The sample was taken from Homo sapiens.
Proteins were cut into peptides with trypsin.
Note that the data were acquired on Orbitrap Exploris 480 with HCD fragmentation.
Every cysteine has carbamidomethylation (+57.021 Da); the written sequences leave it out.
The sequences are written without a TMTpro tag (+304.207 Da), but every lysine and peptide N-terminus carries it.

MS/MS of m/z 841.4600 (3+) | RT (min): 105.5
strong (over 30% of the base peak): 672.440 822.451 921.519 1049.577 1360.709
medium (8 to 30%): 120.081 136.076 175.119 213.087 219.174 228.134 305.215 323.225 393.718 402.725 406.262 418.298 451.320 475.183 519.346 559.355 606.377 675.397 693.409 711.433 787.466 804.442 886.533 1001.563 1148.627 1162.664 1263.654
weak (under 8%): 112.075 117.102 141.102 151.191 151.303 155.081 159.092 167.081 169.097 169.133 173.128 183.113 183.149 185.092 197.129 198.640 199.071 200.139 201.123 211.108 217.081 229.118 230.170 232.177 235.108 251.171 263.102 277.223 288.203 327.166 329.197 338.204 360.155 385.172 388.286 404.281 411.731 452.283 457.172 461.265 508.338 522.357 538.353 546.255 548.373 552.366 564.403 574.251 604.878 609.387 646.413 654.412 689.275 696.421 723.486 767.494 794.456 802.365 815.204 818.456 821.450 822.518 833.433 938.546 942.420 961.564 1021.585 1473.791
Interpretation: TLSSEVQIPDFDVDLGTILR - secure
PTMs: only the fixed ones
Calculated monoisotopic mass: 2521.3600 Da
Mass error: -0.7 ppm
Backbone bonds with an ion: 17 of 19
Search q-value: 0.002
Protein: Apolipoprotein B-100 (APOB, P04114)
Taxon: Homo sapiens
Peptide ends: one end was not made by the enzyme
Peak labels: immonium F (120.081) | int LS-CO (173.128) | y1 (175.119) | int LS-H2O (183.113) | int PD-CO (185.092) | int SE-H2O (199.071) | int VQ-CO (200.139) | int LS (201.123) | int EV-H2O (211.108) | int PD (213.087) | int SE (217.081) | int VQ (228.134) | int EV (229.118) | int DF-CO (235.108) | int DF (263.102) | y2 (288.203) | whole tag (305.215) | int PDF (360.155) | b1 (406.262) | int PDFD (475.183) | b2 (519.346) | y5 (559.355) | int PDFDV (574.251) | b3 (606.377) | y6 (672.440) | b4-H2O (675.397) | int PDFDVD (689.275) | b4 (693.409) | y7 (787.466) | a5 (794.456) | b5-H2O (804.442) | b5 (822.451) | y8 (886.533) | b6 (921.519) | y9 (1001.563) | a7 (1021.585) | b7 (1049.577) | y10 (1148.627) | b8 (1162.664) | y11 (1263.654) | y12 (1360.709) | y13 (1473.791)